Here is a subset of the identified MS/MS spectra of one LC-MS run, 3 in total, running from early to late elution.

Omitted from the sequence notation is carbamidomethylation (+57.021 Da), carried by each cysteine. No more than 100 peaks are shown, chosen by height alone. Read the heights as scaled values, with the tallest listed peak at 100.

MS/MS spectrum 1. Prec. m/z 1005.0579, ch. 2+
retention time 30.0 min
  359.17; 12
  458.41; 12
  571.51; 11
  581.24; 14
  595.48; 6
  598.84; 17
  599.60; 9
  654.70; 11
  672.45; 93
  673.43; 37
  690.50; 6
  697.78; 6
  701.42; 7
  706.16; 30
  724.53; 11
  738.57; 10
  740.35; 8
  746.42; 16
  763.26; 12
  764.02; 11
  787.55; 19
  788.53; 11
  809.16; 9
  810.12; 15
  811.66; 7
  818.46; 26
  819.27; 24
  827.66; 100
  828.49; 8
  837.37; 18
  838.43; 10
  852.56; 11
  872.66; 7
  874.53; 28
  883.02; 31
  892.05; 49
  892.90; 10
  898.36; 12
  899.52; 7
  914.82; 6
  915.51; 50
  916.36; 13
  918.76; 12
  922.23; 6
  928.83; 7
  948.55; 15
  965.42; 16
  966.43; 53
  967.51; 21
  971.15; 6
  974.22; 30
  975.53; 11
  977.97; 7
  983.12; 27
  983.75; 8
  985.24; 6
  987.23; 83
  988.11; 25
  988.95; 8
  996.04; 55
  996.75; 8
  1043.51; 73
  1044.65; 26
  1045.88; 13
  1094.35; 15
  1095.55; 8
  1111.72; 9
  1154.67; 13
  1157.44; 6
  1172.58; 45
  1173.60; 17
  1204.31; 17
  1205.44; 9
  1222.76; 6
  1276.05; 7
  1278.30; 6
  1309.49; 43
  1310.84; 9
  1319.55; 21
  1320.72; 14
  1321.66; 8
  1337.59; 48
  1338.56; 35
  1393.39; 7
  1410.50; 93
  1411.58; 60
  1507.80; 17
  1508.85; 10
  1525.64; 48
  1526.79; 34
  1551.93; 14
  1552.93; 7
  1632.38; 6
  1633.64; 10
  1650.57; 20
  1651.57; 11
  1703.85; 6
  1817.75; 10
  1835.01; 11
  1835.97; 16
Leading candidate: LLEKDTHEKQDTLVALR
Probability correct: 99%
Not ruled out: none found
Modified residues: none
Order taken from the database: L13-V14, A15-L16
Identified fragments: 359.17 -> y3, 571.51 -> y5, 672.45 -> y6, 787.55 -> y7, 915.51 -> y8, 1043.51 -> y9, 1172.58 -> y10, 1309.49 -> y11, 1410.50 -> y12, 706.16 -> y12++, 1525.64 -> y13, 763.26 -> y13++, 827.66 -> y14++, 892.05 -> y15++, 837.37 -> b7, 966.43 -> b8, 1094.35 -> b9, 1222.76 -> b10, 1337.59 -> b11, 1835.01 -> b16, 898.36 -> y8-NH3, 1154.67 -> y10-H2O, 1507.80 -> y13-H2O, 581.24 -> b5-H2O, 1319.55 -> b11-H2O, 1633.64 -> b14-NH3, 1703.85 -> b15-H2O, 1817.75 -> b16-NH3, 458.41 -> y4 or y8++, 948.55 -> y16++ or b8-H2O, 996.04 -> precursor-H2O++, 673.43 -> y6 isotope, 788.53 -> y7 isotope, 838.43 -> b7 isotope, 899.52 -> y8-NH3 isotope, 916.36 -> y8 isotope, 967.51 -> b8 isotope, 1044.65 -> y9 isotope, 1173.60 -> y10 isotope, 1320.72 -> b11-H2O isotope, 1338.56 -> b11 isotope, 1411.58 -> y12 isotope, 1508.85 -> y13-H2O isotope, 1526.79 -> y13 isotope

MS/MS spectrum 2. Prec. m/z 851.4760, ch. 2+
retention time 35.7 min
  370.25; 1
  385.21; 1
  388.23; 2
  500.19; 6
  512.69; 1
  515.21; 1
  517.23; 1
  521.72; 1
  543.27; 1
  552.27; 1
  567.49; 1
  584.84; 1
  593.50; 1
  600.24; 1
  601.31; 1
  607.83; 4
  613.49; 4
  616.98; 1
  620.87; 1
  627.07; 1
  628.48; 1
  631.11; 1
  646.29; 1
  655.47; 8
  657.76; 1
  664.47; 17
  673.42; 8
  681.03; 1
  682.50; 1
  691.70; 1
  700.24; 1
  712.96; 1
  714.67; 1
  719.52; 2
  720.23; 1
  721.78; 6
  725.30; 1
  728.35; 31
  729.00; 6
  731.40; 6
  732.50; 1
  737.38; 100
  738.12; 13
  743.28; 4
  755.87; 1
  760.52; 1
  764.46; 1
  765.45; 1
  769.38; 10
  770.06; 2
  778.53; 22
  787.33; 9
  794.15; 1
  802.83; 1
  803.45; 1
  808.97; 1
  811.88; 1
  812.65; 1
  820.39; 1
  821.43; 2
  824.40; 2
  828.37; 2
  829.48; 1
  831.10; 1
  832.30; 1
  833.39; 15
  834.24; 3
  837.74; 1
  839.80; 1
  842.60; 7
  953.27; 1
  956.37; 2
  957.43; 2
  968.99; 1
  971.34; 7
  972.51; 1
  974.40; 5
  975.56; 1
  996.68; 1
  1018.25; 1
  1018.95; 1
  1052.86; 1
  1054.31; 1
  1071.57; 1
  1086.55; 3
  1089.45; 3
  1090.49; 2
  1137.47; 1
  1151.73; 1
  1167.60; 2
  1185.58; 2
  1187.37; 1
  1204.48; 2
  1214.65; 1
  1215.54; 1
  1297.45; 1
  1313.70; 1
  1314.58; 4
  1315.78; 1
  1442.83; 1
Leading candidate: LDLRDDKDTIEKLK
Probability correct: 99%
Not ruled out: none found
Modified residues: none
Order taken from the database: L1-D2, L3-R4, K7-D8, T9-E11
Identified fragments: 731.40 -> y6, 974.40 -> y8, 1089.45 -> y9, 1204.48 -> y10, 737.38 -> y12++, 728.35 -> b6, 971.34 -> b8, 1314.58 -> b11, 721.78 -> b12++, 778.53 -> b13++, 500.19 -> y4-NH3, 956.37 -> y8-H2O, 769.38 -> b13-H2O++, 842.60 -> precursor-H2O++, 732.50 -> y6 isotope, 957.43 -> y8-H2O isotope, 972.51 -> b8 isotope, 975.56 -> y8 isotope, 1090.49 -> y9 isotope

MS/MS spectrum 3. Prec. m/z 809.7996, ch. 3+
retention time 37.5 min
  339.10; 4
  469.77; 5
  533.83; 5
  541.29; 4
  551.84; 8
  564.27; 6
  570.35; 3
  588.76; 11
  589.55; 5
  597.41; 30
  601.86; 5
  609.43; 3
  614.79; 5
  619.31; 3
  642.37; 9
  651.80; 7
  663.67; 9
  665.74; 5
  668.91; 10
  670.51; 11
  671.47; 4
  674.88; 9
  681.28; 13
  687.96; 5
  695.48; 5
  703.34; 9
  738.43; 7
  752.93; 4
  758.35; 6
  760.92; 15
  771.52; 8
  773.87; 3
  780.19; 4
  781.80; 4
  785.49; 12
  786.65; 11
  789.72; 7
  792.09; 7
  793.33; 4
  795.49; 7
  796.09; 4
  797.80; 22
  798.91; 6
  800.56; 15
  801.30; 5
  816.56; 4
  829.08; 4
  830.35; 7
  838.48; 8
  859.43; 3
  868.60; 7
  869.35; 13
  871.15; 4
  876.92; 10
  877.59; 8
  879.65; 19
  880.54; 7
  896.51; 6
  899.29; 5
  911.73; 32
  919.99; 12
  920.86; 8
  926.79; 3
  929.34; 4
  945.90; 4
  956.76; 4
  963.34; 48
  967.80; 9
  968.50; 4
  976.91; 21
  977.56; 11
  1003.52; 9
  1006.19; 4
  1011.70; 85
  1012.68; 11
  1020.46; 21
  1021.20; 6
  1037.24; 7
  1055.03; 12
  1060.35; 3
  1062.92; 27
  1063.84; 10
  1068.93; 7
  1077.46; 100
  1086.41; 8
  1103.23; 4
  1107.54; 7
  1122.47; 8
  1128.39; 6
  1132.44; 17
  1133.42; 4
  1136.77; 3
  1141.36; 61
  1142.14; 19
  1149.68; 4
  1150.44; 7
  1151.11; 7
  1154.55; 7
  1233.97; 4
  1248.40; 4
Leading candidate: RGEVVEAKPARPVTVYSISLQK
Probability correct: 99%
Not ruled out: none found
Modified residues: none
Order taken from the database: R1-V5, A7-K8, P9-R11, P12-V15, S17-L20
Identified fragments: 838.48 -> y7, 780.19 -> y14++, 879.65 -> y16++, 541.29 -> b5, 670.51 -> b6, 597.41 -> b11++, 876.92 -> b16++, 1077.46 -> b20++, 1141.36 -> b21++, 911.73 -> b17-H2O++, 1011.70 -> b19-H2O++, 1132.44 -> b21-H2O++, 671.47 -> b6 isotope

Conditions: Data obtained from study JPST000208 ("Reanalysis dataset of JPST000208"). Biological source: Homo sapiens. Experimental condition: material: cultured cells; health: colorectal cancer; mixed cell lines: SW480 (non-metastatic) and SW620 (metastatic). Protease for the digest: trypsin. Mass spectrometer: LTQ Orbitrap Velos. Fragment masses are of low resolution, good to about 0.5 m/z.